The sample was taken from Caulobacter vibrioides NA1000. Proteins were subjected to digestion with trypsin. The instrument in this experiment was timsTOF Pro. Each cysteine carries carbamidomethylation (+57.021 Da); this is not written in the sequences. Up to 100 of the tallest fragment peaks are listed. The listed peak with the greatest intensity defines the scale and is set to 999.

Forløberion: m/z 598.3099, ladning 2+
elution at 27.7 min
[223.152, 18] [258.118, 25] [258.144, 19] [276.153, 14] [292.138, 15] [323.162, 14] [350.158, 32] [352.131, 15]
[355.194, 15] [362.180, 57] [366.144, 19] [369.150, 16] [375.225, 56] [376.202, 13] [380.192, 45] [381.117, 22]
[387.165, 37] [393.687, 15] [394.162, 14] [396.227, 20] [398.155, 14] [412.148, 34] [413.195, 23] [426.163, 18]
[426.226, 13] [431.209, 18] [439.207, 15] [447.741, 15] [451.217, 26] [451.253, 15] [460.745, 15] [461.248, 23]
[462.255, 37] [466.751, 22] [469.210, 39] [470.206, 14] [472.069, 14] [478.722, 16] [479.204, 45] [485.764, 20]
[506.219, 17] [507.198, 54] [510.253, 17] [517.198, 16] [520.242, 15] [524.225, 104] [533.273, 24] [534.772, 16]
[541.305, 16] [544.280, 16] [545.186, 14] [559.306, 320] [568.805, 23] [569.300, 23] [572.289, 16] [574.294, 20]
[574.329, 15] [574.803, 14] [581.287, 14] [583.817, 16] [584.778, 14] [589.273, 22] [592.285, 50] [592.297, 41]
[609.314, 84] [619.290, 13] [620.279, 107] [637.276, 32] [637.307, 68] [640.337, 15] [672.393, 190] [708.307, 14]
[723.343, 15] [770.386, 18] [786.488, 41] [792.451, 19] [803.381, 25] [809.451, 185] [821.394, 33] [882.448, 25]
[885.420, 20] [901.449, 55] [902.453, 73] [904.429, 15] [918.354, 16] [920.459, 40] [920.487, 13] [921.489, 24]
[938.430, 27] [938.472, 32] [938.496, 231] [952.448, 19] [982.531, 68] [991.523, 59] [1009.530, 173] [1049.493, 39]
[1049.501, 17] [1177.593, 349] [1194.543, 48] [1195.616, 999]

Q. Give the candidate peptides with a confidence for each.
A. WAEHLPSVEK (confident, 99%)

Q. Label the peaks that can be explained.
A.
ion	m/z
y(2)	276.153
y(3)	375.225
y(4)	462.255
y(5)	559.306
y(6)	672.393
y(7)	809.451
y(8)	938.496
y(9)	1009.530
b(3)	387.165
b(4)	524.225
b(5)	637.307
b(7)	821.394
b(8)	920.459
b(9)	1049.501
y(2)-H2O	258.144
y(5)-H2O	541.305
y(7)-H2O(2+)	396.227
y(8)-H2O	920.487
y(8)-H2O(2+)	460.745
y(9)-H2O	991.523
b(3)-H2O	369.150
b(4)-H2O	506.219
b(5)-H2O	619.290
b(7)-H2O	803.381
b(8)-H2O	902.453
a(5)	609.314
p	1195.616
internal EHL-H2O	362.180
internal EHL	380.192

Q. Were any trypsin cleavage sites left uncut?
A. There are none.

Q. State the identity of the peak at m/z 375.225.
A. That's y(3) at m/z 375.225, in other words the last 3 residues (VEK), charge 1+.

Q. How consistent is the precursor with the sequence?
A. The calculated value is m/z 598.3089, and the resulting error is +1.6 ppm.

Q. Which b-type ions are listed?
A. b3, b4, b5, b7, b8 and b9.